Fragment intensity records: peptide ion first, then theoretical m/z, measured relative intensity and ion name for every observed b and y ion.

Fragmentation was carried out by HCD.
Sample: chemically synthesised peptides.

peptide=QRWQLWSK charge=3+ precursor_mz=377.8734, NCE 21
1. 143.09 <3> "b2++"
2. 147.11 <19> "y1"
3. 210.62 <7> "y3++"
4. 234.14 <52> "y2"
5. 236.13 <3> "b3++"
6. 267.16 <9> "y4++"
7. 285.17 <11> "b2"
8. 300.16 <16> "b4++"
9. 356.70 <3> "b5++"
10. 420.22 <100> "y3"
11. 424.23 <5> "y6++"
12. 449.74 <2> "b6++"
13. 471.25 <20> "b3"
14. 493.25 <10> "b7++"
15. 502.28 <20> "y7++"
16. 533.31 <51> "y4"
17. 599.30 <28> "b4"
18. 661.37 <4> "y5"
19. 712.39 <7> "b5"
20. 847.45 <4> "y6"

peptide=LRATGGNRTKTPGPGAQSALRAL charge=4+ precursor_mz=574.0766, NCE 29
1. 132.10 <6> "y1"
2. 315.70 <4> "y6++"
3. 359.24 <10> "y3"
4. 379.73 <8> "y7++"
5. 413.74 <4> "b8++"
6. 418.57 <5> "b12+++"
7. 437.58 <7> "b13+++"
8. 464.26 <7> "b9++"
9. 469.93 <15> "b14+++"
10. 472.32 <25> "y4"
11. 488.94 <11> "b15+++"
12. 492.29 <24> "y10++"
13. 512.62 <56> "b16+++"
14. 528.31 <6> "b10++"
15. 543.36 <37> "y5"
16. 555.30 <80> "b17+++"
17. 569.32 <17> "y12++"
18. 578.83 <11> "b11++"
19. 584.32 <20> "b18+++"
20. 599.00 <3> "y18+++"
21. 607.99 <9> "b19+++"
22. 630.39 <100> "y6"
23. 655.87 <49> "b13++"
24. 721.40 <4> "b22+++"
25. 732.91 <16> "b15++"
26. 758.45 <34> "y7"
27. 768.42 <37> "b16++"
28. 829.49 <11> "y8"
29. 832.45 <9> "b17++"
30. 869.49 <5> "y17++"
31. 886.51 <17> "y9"
32. 983.56 <3> "y10"
33. 1040.58 <3> "y11"

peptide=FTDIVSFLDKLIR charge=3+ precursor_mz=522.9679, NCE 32
1. 175.12 <13> "y1"
2. 249.12 <28> "b2"
3. 265.19 <2> "y4++"
4. 288.20 <7> "y2"
5. 322.71 <2> "y5++"
6. 364.15 <15> "b3"
7. 379.25 <7> "y6++"
8. 401.29 <11> "y3"
9. 452.78 <19> "y7++"
10. 477.23 <2> "b4"
11. 496.30 <57> "y8++"
12. 529.38 <28> "y4"
13. 545.83 <77> "y9++"
14. 576.30 <1> "b5"
15. 602.38 <30> "y10++"
16. 644.41 <33> "y5"
17. 659.89 <87> "y11++"
18. 663.33 <1> "b6"
19. 710.41 <54> "y12++"
20. 757.49 <37> "y6"
21. 904.56 <32> "y7"
22. 991.59 <100> "y8"
23. 1090.66 <37> "y9"
24. 1203.75 <2> "y10"

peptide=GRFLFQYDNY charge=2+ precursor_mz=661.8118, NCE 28
1. 182.08 <27> "y1"
2. 214.13 <5> "b2"
3. 296.12 <26> "y2"
4. 311.18 <2> "b5++"
5. 361.20 <7> "b3"
6. 375.21 <9> "b6++"
7. 411.15 <8> "y3"
8. 456.74 <5> "b7++"
9. 474.28 <39> "b4"
10. 514.25 <8> "b8++"
11. 571.27 <5> "b9++"
12. 574.21 <9> "y4"
13. 621.35 <50> "b5"
14. 702.27 <6> "y5"
15. 749.41 <100> "b6"
16. 912.47 <46> "b7"
17. 1027.50 <80> "b8"
18. 1141.54 <37> "b9"

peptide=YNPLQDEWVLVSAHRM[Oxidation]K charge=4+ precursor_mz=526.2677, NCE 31
1. 147.11 <9> "y1"
2. 278.11 <45> "b2"
3. 294.15 <3> "y2"
4. 329.68 <2> "y5++"
5. 373.19 <21> "y6++"
6. 375.17 <10> "b3"
7. 414.90 <2> "y10+++"
8. 422.73 <31> "y7++"
9. 450.25 <7> "y3"
10. 479.27 <100> "y8++"
11. 488.25 <16> "b4"
12. 528.80 <92> "y9++"
13. 587.31 <14> "y4"
14. 608.99 <18> "y15+++"
15. 616.31 <4> "b5"
16. 621.84 <57> "y10++"
17. 658.35 <10> "y5"
18. 686.36 <3> "y11++"
19. 731.34 <11> "b6"
20. 743.88 <17> "y12++"
21. 745.38 <43> "y6"
22. 807.91 <12> "y13++"
23. 844.45 <18> "y7"
24. 860.38 <15> "b7"
25. 864.45 <7> "y14++"
26. 957.53 <14> "y8"
27. 1046.46 <4> "b8"

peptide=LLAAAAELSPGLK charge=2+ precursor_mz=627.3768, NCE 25
1. 147.11 <7> "y1"
2. 227.18 <82> "b2"
3. 298.21 <61> "b3"
4. 369.25 <34> "b4"
5. 414.27 <36> "y4"
6. 440.29 <27> "b5"
7. 443.26 <6> "y9++"
8. 501.30 <39> "y5"
9. 511.32 <15> "b6"
10. 514.29 <13> "y11++"
11. 570.83 <6> "y12++"
12. 614.39 <28> "y6"
13. 640.37 <14> "b7"
14. 743.43 <41> "y7"
15. 814.47 <83> "y8"
16. 840.48 <7> "b9"
17. 885.50 <65> "y9"
18. 956.54 <46> "y10"
19. 1027.58 <100> "y11"
20. 1140.66 <4> "y12"

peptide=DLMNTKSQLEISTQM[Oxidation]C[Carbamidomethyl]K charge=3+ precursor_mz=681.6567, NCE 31
1. 147.11 <8> "y1"
2. 229.12 <54> "b2"
3. 307.14 <10> "y2"
4. 342.15 <4> "y5++"
5. 360.16 <3> "b3"
6. 454.18 <17> "y3"
7. 516.26 <4> "b9++"
8. 575.25 <9> "b5"
9. 580.78 <3> "b10++"
10. 582.24 <14> "y4"
11. 683.29 <38> "y5"
12. 734.86 <7> "y12++"
13. 770.32 <100> "y6"
14. 785.38 <13> "y13++"
15. 790.38 <3> "b7"
16. 842.41 <16> "y14++"
17. 883.40 <51> "y7"
18. 907.93 <26> "y15++"
19. 918.43 <22> "b8"
20. 1012.44 <24> "y8"
21. 1031.52 <12> "b9"
22. 1125.53 <10> "y9"
23. 1160.56 <21> "b10"
24. 1340.62 <8> "y11"

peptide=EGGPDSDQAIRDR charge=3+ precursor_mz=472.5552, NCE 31
1. 175.12 <12> "y1"
2. 187.07 <3> "b2"
3. 223.63 <1> "y3++"
4. 244.09 <1> "b3"
5. 280.17 <1> "y4++"
6. 290.15 <1> "y2"
7. 315.69 <3> "y5++"
8. 379.72 <34> "y6++"
9. 437.23 <24> "y7++"
10. 446.25 <1> "y3"
11. 480.75 <84> "y8++"
12. 538.26 <100> "y9++"
13. 559.33 <1> "y4"
14. 586.79 <29> "y10++"
15. 615.30 <21> "y11++"
16. 630.37 <1> "y5"
17. 643.81 <17> "y12++"
18. 758.43 <1> "y6"

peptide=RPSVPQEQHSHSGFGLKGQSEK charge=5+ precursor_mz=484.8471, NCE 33
1. 147.11 <39> "y1"
2. 254.16 <27> "b2"
3. 338.68 <6> "y6++"
4. 341.19 <85> "b3"
5. 363.19 <6> "y3"
6. 423.74 <8> "y8++"
7. 440.26 <100> "b4"
8. 500.25 <14> "y14+++"
9. 548.27 <31> "y5"
10. 569.30 <14> "y11++"
11. 585.95 <9> "y16+++"
12. 637.83 <10> "y12++"
13. 642.32 <6> "b11++"
14. 660.99 <29> "y18+++"
15. 665.37 <8> "b6"
16. 676.36 <20> "y6"
17. 681.34 <13> "y13++"
18. 749.87 <8> "y14++"
19. 846.47 <10> "y8"
20. 942.45 <8> "y17++"
21. 1050.56 <8> "y10"

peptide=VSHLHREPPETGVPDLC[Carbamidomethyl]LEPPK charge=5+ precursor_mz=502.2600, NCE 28
1. 147.11 <12> "y1"
2. 171.11 <5> "y3++"
3. 187.11 <1> "b2"
4. 244.14 <2> "b6+++"
5. 244.17 <22> "y2"
6. 292.18 <1> "y5++"
7. 319.51 <2> "b8+++"
8. 324.17 <5> "b3"
9. 341.22 <100> "y3"
10. 372.19 <7> "y6++"
11. 394.87 <5> "b10+++"
12. 428.55 <3> "b11+++"
13. 430.23 <3> "b7++"
14. 437.25 <4> "b4"
15. 447.56 <3> "b12+++"
16. 470.26 <18> "y4"
17. 478.76 <8> "b8++"
18. 527.28 <2> "b9++"
19. 534.77 <39> "y9++"
20. 551.28 <3> "b15+++"
21. 574.31 <4> "b5"
22. 583.34 <24> "y5"
23. 591.80 <18> "b10++"
24. 642.33 <7> "b11++"
25. 645.33 <3> "y17+++"
26. 670.84 <92> "b12++"
27. 720.37 <55> "b13++"
28. 730.41 <2> "b6"
29. 743.38 <17> "y6"
30. 826.41 <27> "b15++"
31. 856.46 <4> "y7"
32. 859.45 <7> "b7"
33. 882.96 <6> "b16++"
34. 971.49 <5> "y8"
35. 1068.54 <2> "y9"

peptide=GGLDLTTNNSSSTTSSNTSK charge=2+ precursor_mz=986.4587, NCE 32
1. 147.11 <9> "y1"
2. 228.13 <35> "b3"
3. 234.14 <23> "y2"
4. 335.19 <21> "y3"
5. 343.16 <100> "b4"
6. 449.24 <24> "y4"
7. 456.25 <28> "b5"
8. 536.27 <42> "y5"
9. 557.29 <14> "b6"
10. 623.30 <47> "y6"
11. 724.35 <45> "y7"
12. 825.39 <38> "y8"
13. 912.43 <44> "y9"
14. 999.46 <51> "y10"
15. 1086.49 <62> "y11"
16. 1200.53 <48> "y12"
17. 1314.58 <47> "y13"
18. 1415.62 <71> "y14"
19. 1516.67 <58> "y15"
20. 1629.76 <8> "y16"

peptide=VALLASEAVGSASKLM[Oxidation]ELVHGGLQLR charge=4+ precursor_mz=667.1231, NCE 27
1. 171.11 <36> "b2"
2. 175.12 <4> "y1"
3. 284.20 <38> "b3"
4. 390.73 <6> "y7++"
5. 397.28 <10> "b4"
6. 468.32 <4> "b5"
7. 604.66 <6> "y17+++"
8. 637.69 <9> "y18+++"
9. 643.39 <8> "y6"
10. 661.37 <21> "y19+++"
11. 704.38 <12> "y20+++"
12. 733.39 <54> "y21+++"
13. 755.43 <7> "b8"
14. 755.43 <7> "y13++"
15. 757.07 <100> "y22+++"
16. 780.45 <8> "y7"
17. 793.43 <4> "b24+++"
18. 794.77 <47> "y23+++"
19. 798.95 <5> "y14++"
20. 832.46 <38> "y24+++"
21. 834.47 <9> "y15++"
22. 856.14 <14> "y25+++"
23. 877.98 <7> "y16++"
24. 906.49 <21> "y17++"
25. 956.03 <8> "y18++"

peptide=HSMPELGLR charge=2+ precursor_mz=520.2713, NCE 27
1. 175.12 <12> "y1"
2. 225.10 <74> "b2"
3. 342.71 <3> "y6++"
4. 356.14 <20> "b3"
5. 458.31 <13> "y4"
6. 582.23 <4> "b5"
7. 587.35 <2> "y5"
8. 684.40 <95> "y6"
9. 695.32 <3> "b6"
10. 752.34 <2> "b7"
11. 815.44 <78> "y7"
12. 865.42 <3> "b8"
13. 902.48 <100> "y8"